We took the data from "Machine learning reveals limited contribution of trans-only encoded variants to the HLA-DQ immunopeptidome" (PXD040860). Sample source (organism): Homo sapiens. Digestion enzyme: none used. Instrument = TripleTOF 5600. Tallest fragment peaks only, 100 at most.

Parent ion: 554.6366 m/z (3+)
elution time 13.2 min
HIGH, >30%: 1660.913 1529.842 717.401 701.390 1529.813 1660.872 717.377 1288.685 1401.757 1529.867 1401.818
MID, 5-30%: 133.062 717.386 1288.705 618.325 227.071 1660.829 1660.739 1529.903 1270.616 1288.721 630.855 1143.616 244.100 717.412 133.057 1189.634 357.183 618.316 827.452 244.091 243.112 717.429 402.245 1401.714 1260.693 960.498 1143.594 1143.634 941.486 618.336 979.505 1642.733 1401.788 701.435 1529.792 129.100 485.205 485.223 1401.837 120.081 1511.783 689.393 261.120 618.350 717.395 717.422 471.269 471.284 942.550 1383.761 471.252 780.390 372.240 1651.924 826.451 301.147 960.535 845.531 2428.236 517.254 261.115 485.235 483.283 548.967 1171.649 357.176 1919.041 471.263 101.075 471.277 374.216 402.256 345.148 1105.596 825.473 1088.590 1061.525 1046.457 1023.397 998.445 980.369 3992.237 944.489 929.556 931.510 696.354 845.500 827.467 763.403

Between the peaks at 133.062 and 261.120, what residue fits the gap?
Observed difference: 128.058. Matching residue: glutamine (Q). Residue mass: 128.059.

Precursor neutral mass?
It is 1660.888 Da, since (m/z − 1.00728) × 3 gives that value.

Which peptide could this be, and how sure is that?
KGDVAFVKDQTVIQN, firm

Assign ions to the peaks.
  1529.842 b14
  701.390 b13(2+)
  1288.685 b12
  133.062 y1
  618.325 b6
  1189.634 b11
  244.091 y2-NH3
  243.112 y2-H2O
  1260.693 a12
  960.498 b9
  1401.788 b13
  120.081 F immonium
  1511.783 b14-H2O
  689.393 a7
  261.120 y2
  717.395 b7
  1383.761 b13-H2O
  471.252 b5
  301.147 b3
  548.967 precursor-NH3(3+)
  1171.649 b11-H2O
  357.176 y3-NH3
  374.216 y3
  1088.590 b10
  845.500 b8
  827.467 b8-H2O